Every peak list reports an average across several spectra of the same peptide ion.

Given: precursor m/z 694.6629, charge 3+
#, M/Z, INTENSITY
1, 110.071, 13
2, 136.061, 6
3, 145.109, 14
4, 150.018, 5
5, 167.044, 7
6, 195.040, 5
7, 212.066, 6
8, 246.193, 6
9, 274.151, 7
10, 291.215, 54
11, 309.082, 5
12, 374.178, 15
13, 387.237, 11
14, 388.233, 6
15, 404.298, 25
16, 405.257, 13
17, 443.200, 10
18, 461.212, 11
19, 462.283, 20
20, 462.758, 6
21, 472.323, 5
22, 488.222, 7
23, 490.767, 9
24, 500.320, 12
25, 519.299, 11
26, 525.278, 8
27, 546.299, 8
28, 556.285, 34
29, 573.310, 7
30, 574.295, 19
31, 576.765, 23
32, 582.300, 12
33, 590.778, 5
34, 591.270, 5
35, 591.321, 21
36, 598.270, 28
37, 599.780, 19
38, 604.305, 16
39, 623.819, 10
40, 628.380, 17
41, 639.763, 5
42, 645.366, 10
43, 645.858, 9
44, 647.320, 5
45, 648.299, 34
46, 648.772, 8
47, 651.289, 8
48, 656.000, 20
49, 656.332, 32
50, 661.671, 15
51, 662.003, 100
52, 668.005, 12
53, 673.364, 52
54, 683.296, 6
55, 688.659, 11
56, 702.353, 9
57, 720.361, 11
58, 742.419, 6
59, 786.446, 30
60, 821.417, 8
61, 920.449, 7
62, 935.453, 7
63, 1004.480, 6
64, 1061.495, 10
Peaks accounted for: imm. H (110.071), cleaved tag (145.109), y1 (291.215), b2 (374.178), y2-NH3 (388.233), y2 (405.257), b3-H2O (443.200), b3 (461.212), y3 (462.283), b8++ (490.767), b9-H3PO4++ (525.278), a4 (546.299), b4-H2O (556.285), y4-H2O (573.310), b4 (574.295), b10-H3PO4++ (582.300), y4 (591.321), y10-H3PO4++ (599.780), y10-H2O++ (639.763), a5 (645.366), y10++ (648.772), b5-NH3 (656.332), p-H3PO4+++ (662.003), b5 (673.364), p-H2O+++ (688.659), y5-H2O (702.353), y5 (720.361), b6 (786.446), y6 (821.417), y7 (935.453), y8-H3PO4 (1004.480), y9-H3PO4 (1061.495)
Best match: [iTRAQ4plex]-NDSIVLHGS[Phospho]NTEEGNK[iTRAQ4plex]
ID confidence: 0.99
Could also be: n/a
Mods: an iTRAQ 4-plex tag on the N-terminus, phosphorylation on S9 and an iTRAQ 4-plex tag on K16
Formula: C77[13C]6H137N24[15N]2O34P
Theoretical neutral mass: 2080.9670 Da
Matched intensity: 63%
Cleavages seen: 13 of 15
Order not shown by the fragments: N1-D2, H7-G8

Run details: Sample origin: Plasmodium falciparum. Fragmentation mode: HCD.